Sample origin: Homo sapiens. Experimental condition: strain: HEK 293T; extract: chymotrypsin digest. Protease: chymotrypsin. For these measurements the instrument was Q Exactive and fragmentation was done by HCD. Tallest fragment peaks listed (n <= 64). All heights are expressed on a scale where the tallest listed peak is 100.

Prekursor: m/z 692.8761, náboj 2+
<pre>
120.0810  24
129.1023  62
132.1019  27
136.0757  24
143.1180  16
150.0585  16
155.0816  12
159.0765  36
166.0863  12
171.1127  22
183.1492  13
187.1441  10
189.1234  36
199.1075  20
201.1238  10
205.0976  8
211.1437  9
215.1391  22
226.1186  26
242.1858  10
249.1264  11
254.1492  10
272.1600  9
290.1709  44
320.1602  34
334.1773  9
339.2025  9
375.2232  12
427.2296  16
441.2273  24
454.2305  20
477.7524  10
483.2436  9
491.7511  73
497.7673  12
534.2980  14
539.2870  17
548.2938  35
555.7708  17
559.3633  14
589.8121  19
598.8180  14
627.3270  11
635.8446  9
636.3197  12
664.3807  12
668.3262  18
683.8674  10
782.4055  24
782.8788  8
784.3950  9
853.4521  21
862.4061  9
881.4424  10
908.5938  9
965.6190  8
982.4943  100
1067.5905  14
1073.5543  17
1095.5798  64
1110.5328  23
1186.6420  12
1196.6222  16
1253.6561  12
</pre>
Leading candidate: TPLGREQAELTGL
How sure: firm, 99%
Modifications: none | Elemental formula: C59H101N17O21 | Calculated monoisotopic mass: 1383.7358 Da | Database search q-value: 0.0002 | Residues whose order the peaks leave open: T1-P2, G4-A8
Peak identities:
- y1, 132.10
- internal-TG, 159.08
- a2, 171.11
- internal-PL-CO, 183.15
- internal-LT-CO, 187.14
- y2, 189.12
- b2, 199.11
- internal-PL, 211.14
- internal-LT, 215.14
- y3-H2O, 272.16
- y3, 290.17
- b8++, 427.23
- b9++, 491.75
- b10-H2O++, 539.29
- b10++, 548.29
- b11-H2O++, 589.81
- b11++, 598.82
- b12++, 627.33
- prec-H2O++, 683.87
- b8, 853.45
- b9, 982.49
- a10, 1067.59
- y10, 1073.55
- b10, 1095.58
- y11, 1186.64
- b11, 1196.62
- b12, 1253.66